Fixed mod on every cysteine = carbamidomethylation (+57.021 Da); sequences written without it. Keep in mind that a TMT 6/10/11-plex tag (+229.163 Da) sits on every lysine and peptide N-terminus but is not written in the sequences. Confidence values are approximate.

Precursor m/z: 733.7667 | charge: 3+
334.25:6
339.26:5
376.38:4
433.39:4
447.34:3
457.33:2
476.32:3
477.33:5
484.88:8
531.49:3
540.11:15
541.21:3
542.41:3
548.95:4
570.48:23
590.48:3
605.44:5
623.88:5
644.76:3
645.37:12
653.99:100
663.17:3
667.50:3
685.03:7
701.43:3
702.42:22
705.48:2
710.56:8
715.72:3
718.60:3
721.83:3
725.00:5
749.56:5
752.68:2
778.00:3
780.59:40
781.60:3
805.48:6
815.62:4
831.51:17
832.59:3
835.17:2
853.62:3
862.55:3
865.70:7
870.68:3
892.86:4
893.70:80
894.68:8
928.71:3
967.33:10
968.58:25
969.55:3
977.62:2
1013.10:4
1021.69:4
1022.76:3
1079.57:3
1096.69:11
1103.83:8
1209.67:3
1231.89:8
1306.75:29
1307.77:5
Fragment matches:
mz,ion
457.33,b3
484.88,y9^2+
531.49,y5
540.11,y10-18^2+
548.95,y10^2+
570.48,b4
605.44,y11^2+
645.37,y6
653.99,y12^2+
667.50,b5
685.03,b11^2+
702.42,y7
710.56,y13^2+
749.56,b12^2+
778.00,b13^2+
780.59,b6
781.60,b6 isotope
815.62,y15^2+
831.51,y8
832.59,y8 isotope
835.17,b14^2+
865.70,a7
870.68,b15^2+
893.70,b7
894.68,b7 isotope
968.58,y9
969.55,y9 isotope
977.62,b17^2+
1079.57,y10-17
1096.69,y10
1103.83,b9
1209.67,y11
1231.89,b10
1306.75,y12
1307.77,y12 isotope
Rank 1: IGGLPLIPIQHEGNATLAR, 99%
Error: +2.0 ppm
Intensity explained: 81%
Cleavages seen: 14 of 18
Source protein: Arf-GAP with Rho-GAP domain, ANK repeat and PH domain-containing protein 2 (ARAP2, Q8WZ64)
Species: Homo sapiens
Measured neutral mass: 2198.278 Da

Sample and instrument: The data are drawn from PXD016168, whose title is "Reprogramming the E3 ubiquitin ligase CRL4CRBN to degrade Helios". Organism of origin: Homo sapiens. Experimental condition: run type: fraction series; strain: Jurkat; material: cells; health: T-cell acute lymphoblastic leukemia cell line; time: 4 hours; tmt channels: vehicle (DMSO) x3, ALV1 1 µM, ALV2 1 µM; fraction: 17. Protease for the digest: trypsin. Mass spectrometer Orbitrap Fusion Lumos, fragmentation CID. Fragment tolerance: 0.5 m/z.